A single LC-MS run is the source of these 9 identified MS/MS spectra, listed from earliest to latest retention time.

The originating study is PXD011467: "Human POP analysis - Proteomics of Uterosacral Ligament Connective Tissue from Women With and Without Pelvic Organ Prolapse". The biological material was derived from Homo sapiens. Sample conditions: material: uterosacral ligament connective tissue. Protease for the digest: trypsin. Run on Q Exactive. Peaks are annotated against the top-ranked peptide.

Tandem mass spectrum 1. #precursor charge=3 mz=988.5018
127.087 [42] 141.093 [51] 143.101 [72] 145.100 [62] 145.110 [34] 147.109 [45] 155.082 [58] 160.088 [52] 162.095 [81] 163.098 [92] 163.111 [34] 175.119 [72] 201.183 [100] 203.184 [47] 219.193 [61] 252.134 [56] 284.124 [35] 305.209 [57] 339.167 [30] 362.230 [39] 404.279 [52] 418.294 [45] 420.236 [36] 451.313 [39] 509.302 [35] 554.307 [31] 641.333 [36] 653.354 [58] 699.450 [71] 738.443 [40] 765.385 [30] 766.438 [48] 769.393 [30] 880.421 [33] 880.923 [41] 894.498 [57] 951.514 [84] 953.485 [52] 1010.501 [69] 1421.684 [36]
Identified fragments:
m/z 951.51: b(7)
m/z 175.12: y(1)
m/z 1010.50: y(12)
m/z 653.35: b(4)
m/z 894.50: b(6)
m/z 252.13: GPP internal
m/z 953.49: y(11)
m/z 766.44: b(5)
m/z 880.92: y(20) 2+ isotope
m/z 738.44: a(5)
m/z 362.23: b(1)
m/z 1421.68: y(16)
m/z 641.33: y(7)
m/z 509.30: b(2)
m/z 284.12: PGE internal
m/z 880.42: y(20) 2+
m/z 554.31: y(6)
m/z 339.17: PPGS internal
m/z 769.39: y(9)
Candidates:
#1 [+304.2054]-GFSGLQGPPGPPGSPGEQGPSGASGPAGPR picked at isotope +2, probable
Elemental formula: C121[13C]7H197N38[15N]O42; Observed mass: 2962.484 Da (M+2 peak); Order not fixed by the main ion series: S3-G4, P8-G10, P11-S14, P15-Q18, P20-S21, G22-A23, G25-P29

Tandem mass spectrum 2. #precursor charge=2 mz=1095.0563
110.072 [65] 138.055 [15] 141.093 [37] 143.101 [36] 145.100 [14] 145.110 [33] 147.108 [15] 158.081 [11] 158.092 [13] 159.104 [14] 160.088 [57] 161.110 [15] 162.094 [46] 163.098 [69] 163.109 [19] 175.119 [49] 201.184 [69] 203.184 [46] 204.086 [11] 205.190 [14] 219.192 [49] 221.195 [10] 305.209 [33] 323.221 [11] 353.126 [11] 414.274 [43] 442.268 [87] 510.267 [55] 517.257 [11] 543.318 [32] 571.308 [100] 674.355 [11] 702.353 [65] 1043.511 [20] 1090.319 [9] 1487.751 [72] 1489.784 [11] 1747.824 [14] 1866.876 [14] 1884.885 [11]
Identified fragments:
m/z 571.31: b(2)
m/z 442.27: b(1)
m/z 1487.75: y(13)
m/z 110.07: immonium H
m/z 702.35: b(3)
m/z 510.27: y(4)
m/z 175.12: y(1)
m/z 414.27: a(1)
m/z 305.21: cleaved tag
m/z 543.32: a(2)
m/z 1043.51: y(9)
m/z 1747.82: y(15)
m/z 158.09: y(1)-NH3
m/z 674.36: a(3)
Candidates:
#1 [+304.2054]-HEMPPHIYAIADTAYR, probable
Elemental formula: C92[13C]7H149N26[15N]O27S; Error: -2.8 ppm; Observed mass: 2188.098 Da; Order not fixed by the main ion series: P4-I7, Y8-D12, T13-Y15

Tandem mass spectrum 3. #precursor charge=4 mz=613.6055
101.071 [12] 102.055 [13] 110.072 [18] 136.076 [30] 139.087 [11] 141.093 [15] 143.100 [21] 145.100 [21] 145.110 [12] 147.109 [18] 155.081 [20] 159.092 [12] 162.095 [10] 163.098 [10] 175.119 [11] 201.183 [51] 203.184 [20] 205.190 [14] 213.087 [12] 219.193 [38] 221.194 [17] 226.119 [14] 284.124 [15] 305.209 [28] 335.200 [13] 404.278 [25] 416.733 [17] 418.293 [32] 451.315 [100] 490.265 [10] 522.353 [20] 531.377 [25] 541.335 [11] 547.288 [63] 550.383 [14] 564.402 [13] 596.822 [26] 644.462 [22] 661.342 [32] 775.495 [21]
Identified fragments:
m/z 451.32: y(1)
m/z 547.29: b(6) 2+
m/z 661.34: b(8) 2+
m/z 136.08: immonium Y
m/z 305.21: cleaved tag
m/z 596.82: b(7) 2+
m/z 404.28: b(1)
m/z 775.50: y(5)
m/z 155.08: PG internal
m/z 110.07: immonium H
m/z 416.73: b(4) 2+
m/z 226.12: QP internal
m/z 550.38: y(2)
m/z 102.06: immonium E
m/z 335.20: b(3) 2+
m/z 101.07: immonium Q
m/z 541.34: b(2)
m/z 490.27: b(5) 2+
Candidates:
#1 [+304.2054]-VHQYFNVELIQPGAVK[+304.2054] picked at isotope +1, secure
Elemental formula: C100[13C]14H180N28[15N]2O29; Observed mass: 2450.393 Da (M+1 peak); Order not fixed by the main ion series: L9-Q11, P12-A14

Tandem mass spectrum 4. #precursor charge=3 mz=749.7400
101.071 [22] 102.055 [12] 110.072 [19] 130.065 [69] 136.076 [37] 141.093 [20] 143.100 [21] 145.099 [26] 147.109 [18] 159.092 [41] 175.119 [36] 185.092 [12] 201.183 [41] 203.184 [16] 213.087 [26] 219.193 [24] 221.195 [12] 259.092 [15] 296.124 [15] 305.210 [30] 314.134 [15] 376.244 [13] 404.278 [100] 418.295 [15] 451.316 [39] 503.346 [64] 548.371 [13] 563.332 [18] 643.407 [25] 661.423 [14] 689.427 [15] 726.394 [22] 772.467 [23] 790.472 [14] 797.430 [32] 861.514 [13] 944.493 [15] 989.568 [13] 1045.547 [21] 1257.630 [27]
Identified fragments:
m/z 404.28: b(1)
m/z 503.35: b(2)
m/z 159.09: immonium W
m/z 136.08: immonium Y
m/z 175.12: y(1)
m/z 797.43: y(6)
m/z 305.21: cleaved tag
m/z 1257.63: y(10)
m/z 213.09: PD internal
m/z 772.47: b(4)-H2O
m/z 726.39: y(5)
m/z 101.07: immonium Q
m/z 1045.55: y(8)
m/z 563.33: y(4)
m/z 314.13: PDT internal
m/z 296.12: PDT-H2O internal
m/z 944.49: y(7)
m/z 689.43: b(3)
m/z 790.47: b(4)
m/z 661.42: a(3)
m/z 989.57: b(6)
m/z 861.51: b(5)
m/z 185.09: PD-CO internal
Candidates:
#1 [+304.2054]-VVWTAQPDTFAYFQLR picked at isotope +1, secure
Elemental formula: C100[13C]7H156N25[15N]O27; Observed mass: 2246.198 Da (M+1 peak); Order not fixed by the main ion series: P7-D8, F13-L15

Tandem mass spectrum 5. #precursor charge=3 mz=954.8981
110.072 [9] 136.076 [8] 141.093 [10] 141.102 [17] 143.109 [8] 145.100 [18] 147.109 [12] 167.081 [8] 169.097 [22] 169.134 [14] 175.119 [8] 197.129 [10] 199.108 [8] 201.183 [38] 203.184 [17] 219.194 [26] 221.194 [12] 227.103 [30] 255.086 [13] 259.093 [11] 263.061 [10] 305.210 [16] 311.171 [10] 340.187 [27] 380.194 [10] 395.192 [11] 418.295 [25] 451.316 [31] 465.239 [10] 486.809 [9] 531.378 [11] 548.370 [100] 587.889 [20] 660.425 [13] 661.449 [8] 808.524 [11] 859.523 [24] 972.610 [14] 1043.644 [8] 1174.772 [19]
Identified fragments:
m/z 548.37: y(2)
m/z 451.32: y(1)
m/z 418.30: b(1)
m/z 859.52: b(5)
m/z 305.21: cleaved tag
m/z 972.61: b(6)
m/z 660.43: b(3)
m/z 531.38: b(2)
m/z 808.52: y(4)
m/z 311.17: PVN internal
m/z 661.45: y(3)
m/z 1043.64: b(7)
Candidates:
#1 [+304.2054]-LLEAQIASGGVVDPVNSVFLPK[+304.2054] picked at isotope +1, probable
Elemental formula: C117[13C]14H217N31[15N]2O37; Observed mass: 2861.672 Da (M+1 peak); Order not fixed by the main ion series: A4-Q5, S8-V18

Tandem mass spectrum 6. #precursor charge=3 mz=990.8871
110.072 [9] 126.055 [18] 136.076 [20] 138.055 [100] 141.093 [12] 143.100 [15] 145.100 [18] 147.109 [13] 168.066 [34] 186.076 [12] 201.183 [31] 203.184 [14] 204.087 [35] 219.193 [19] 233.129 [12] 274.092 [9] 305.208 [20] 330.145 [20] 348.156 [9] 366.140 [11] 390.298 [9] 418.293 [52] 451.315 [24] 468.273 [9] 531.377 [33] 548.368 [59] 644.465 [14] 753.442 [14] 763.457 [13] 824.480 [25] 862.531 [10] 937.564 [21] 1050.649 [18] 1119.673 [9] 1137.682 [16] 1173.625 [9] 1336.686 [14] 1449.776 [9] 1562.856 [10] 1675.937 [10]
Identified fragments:
m/z 548.37: y(2)
m/z 824.48: b(5)
m/z 451.32: y(1)
m/z 937.56: b(6)
m/z 136.08: immonium Y
m/z 330.15: SPY-H2O internal
m/z 1050.65: b(7)
m/z 1137.68: b(8)
m/z 753.44: b(4)
m/z 763.46: y(4)
m/z 862.53: y(5)
m/z 348.16: SPY internal
m/z 468.27: b(1)
m/z 1119.67: b(8)-H2O
Candidates:
#1 [+304.2054]-YTIAALLSPYSYSTTAVVTNPK[+304.2054] picked at isotope +2, probable
Elemental formula: C123[13C]14H218N30[15N]2O40; Observed mass: 2969.639 Da (M+2 peak); Order not fixed by the main ion series: T2-A4, P9-V17, T19-N20

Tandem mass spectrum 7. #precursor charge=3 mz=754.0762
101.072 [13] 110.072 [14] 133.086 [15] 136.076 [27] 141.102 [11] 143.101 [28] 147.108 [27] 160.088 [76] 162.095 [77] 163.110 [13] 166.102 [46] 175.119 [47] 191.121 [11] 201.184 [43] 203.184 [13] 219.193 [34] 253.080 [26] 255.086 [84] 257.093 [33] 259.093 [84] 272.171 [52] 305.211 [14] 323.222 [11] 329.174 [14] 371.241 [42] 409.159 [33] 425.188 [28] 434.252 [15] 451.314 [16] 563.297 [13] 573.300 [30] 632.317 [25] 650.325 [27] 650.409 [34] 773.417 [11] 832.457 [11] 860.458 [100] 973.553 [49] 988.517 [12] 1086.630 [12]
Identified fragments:
m/z 860.46: b(5)
m/z 272.17: y(2)
m/z 973.55: b(6)
m/z 175.12: y(1)
m/z 371.24: y(3)
m/z 573.30: y(5)
m/z 650.33: b(3)
m/z 632.32: b(3)-H2O
m/z 434.25: b(1)
m/z 305.21: cleaved tag
m/z 101.07: immonium Q
m/z 563.30: b(2)
m/z 1086.63: b(7)
m/z 988.52: y(9)
m/z 773.42: y(7)
Candidates:
#1 [+304.2054]-EESPLLIGQQSTVSDVPR picked at isotope +1, secure
Elemental formula: C90[13C]7H163N26[15N]O34; Observed mass: 2259.207 Da (M+1 peak); Order not fixed by the main ion series: P4-L5, G8-Q9, Q10-S11, T12-V13, S14-D15

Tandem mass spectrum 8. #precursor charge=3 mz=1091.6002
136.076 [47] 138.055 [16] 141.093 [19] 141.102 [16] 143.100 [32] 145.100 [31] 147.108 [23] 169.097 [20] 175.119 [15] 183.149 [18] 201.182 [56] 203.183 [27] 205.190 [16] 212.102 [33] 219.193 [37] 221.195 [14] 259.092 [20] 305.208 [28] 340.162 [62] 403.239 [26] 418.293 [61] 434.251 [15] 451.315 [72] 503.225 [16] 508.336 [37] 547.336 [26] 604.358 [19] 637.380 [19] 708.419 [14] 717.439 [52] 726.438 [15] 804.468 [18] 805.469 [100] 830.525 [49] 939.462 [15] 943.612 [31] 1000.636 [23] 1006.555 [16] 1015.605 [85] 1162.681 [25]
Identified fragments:
m/z 805.47: y(5)
m/z 1015.61: y(7)
m/z 451.32: y(1)
m/z 340.16: PNQ internal
m/z 418.29: b(1)
m/z 717.44: b(4)
m/z 830.53: b(5)
m/z 136.08: immonium Y
m/z 508.34: y(2)
m/z 212.10: PN internal
m/z 943.61: b(6)
m/z 547.34: b(2)
m/z 403.24: y(5) 2+
m/z 1162.68: y(8)
m/z 1000.64: b(7)
m/z 169.10: PA internal
m/z 637.38: y(3)
m/z 604.36: b(3)
m/z 503.23: PNQY internal
m/z 141.10: PA-CO internal
m/z 708.42: y(4)
Candidates:
#1 [+304.2054]-LEGLLLGYGSNVSPNQYFPLPAEGK[+304.2054] picked at isotope +1, probable
Elemental formula: C137[13C]14H235N35[15N]2O43; Observed mass: 3271.779 Da (M+1 peak); Order not fixed by the main ion series: Y8-Y17, P19-L20

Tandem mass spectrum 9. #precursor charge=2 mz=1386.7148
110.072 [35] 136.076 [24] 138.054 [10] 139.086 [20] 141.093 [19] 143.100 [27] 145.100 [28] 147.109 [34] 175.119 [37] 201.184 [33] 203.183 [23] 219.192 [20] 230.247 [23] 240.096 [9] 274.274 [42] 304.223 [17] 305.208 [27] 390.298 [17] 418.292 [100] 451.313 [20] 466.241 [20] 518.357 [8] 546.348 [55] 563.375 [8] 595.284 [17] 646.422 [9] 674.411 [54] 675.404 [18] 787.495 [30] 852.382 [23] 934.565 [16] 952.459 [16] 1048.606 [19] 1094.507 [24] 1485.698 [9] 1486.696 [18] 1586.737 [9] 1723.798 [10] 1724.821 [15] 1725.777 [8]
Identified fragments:
m/z 418.29: b(1)
m/z 546.35: b(2)
m/z 674.41: b(3)
m/z 175.12: y(1)
m/z 110.07: immonium H
m/z 787.50: b(4)
m/z 1094.51: y(8)
m/z 136.08: immonium Y
m/z 852.38: y(6)
m/z 466.24: y(3)
m/z 1048.61: b(6)
m/z 1486.70: y(11) isotope
m/z 390.30: a(1)
m/z 595.28: y(4)
m/z 934.57: b(5)
m/z 1723.80: y(13)
m/z 1485.70: y(11)
m/z 1586.74: y(12)
m/z 646.42: a(3)
m/z 518.36: a(2)
Candidates:
#1 [+304.2054]-LQQLFNHTMFILEQEEYQR picked at isotope +1, secure
Elemental formula: C118[13C]7H191N32[15N]O36S; Observed mass: 2771.415 Da (M+1 peak); Order not fixed by the main ion series: M9-I11, L12-E13, Q14-E15, Y17-Q18